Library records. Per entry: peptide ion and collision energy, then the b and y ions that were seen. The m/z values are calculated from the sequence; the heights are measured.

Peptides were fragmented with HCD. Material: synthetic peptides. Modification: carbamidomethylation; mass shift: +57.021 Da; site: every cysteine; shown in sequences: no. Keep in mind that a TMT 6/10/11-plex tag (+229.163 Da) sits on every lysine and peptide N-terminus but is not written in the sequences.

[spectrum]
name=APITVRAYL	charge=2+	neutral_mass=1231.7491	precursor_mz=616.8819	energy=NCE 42
#MZ,Relative intensity,assignment
301.2073,100,b1
932.5564,70,y8
612.3918,63,b4
511.3441,42,b3
434.2843,35,b6^2
621.3719,19,y5
711.4603,17,b5
722.4196,15,y6
295.1652,14,y2
398.2601,11,b2
522.3035,8,y4
551.3345,8,b8^2
835.5036,8,y7
132.1019,6,y1
469.8029,6,b7^2
366.2024,3,y3
466.7818,2,y8^2

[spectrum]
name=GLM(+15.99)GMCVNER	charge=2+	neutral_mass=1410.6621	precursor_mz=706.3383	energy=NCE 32
#MZ,Relative intensity,assignment
175.1190,100,y1
865.3655,36,y7
400.2757,34,b2
287.1917,28,b1
735.3731,20,b5
895.4037,18,b6
1237.5576,15,b9
304.1616,14,y2
677.3035,11,y5
994.4722,11,b7
418.2045,8,y3
547.3112,8,b3
1108.5150,8,b8
604.3326,7,b4
808.3440,7,y6
517.2729,6,y4
1012.4009,6,y8
1125.4850,2,y9

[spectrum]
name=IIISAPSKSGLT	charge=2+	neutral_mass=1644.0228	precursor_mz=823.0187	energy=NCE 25
#MZ,Relative intensity,assignment
763.4895,100,b11^2
343.2543,68,b1
456.3383,61,b2
918.5458,61,y7
569.4224,55,b3
727.4915,51,b5
1076.6149,35,y9
634.9208,28,b8^2
656.4544,28,b4
1302.7831,28,y11
1189.6990,24,y10
678.4368,19,b9^2
706.9475,15,b10^2
989.5829,15,y8
459.7765,2,y7^2
651.8951,2,y11^2
734.4610,2,y5

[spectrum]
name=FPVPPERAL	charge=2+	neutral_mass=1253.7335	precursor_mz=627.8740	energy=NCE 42
#MZ,Relative intensity,assignment
377.2386,100,b1
878.5094,73,y8
573.3598,72,b3
682.3882,58,y6
359.2401,26,y3
474.2914,24,b2
585.3355,12,y5
341.6978,7,y6^2
526.8082,7,b7^2
781.4567,6,y7
203.1390,5,y2
132.1019,4,y1
488.2827,3,y4
896.5079,3,b6
391.2320,1,y7^2